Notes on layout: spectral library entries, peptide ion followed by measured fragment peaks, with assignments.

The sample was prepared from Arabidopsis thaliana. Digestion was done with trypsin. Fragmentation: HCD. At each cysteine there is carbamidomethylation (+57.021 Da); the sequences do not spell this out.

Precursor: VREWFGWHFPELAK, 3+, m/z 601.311
(147.11,5) y(1)
(159.09,5) imm W
(178.20,5)
(178.21,7)
(178.23,100)
(182.10,2)
(199.11,2)
(218.15,3) y(2)
(222.10,1)
(227.10,6)
(227.17,3)
(285.14,2)
(331.23,2) y(3)
(340.19,5) internal-PEL
(342.20,1)
(357.22,3) a(3)
(374.18,1)
(421.74,2)
(535.77,7)
(549.77,10) b(8) 2+
(557.33,7) y(5)
(571.30,2) b(4)
(576.28,1)
(609.31,2)
(609.80,2)
(623.30,5) b(9) 2+
(704.40,5) y(6)
(718.37,2) b(5)
(722.85,2)
(736.35,6) b(11) 2+
(775.39,8) b(6)
(832.42,2)
(841.45,2) y(7)
(933.47,9) a(7)
(961.47,14) b(7)
(1070.52,2)
(1098.52,6) b(8)
(1217.58,3)
(1245.59,3) b(9)
(1246.59,3) b(9) isotope
Probability correct: 99%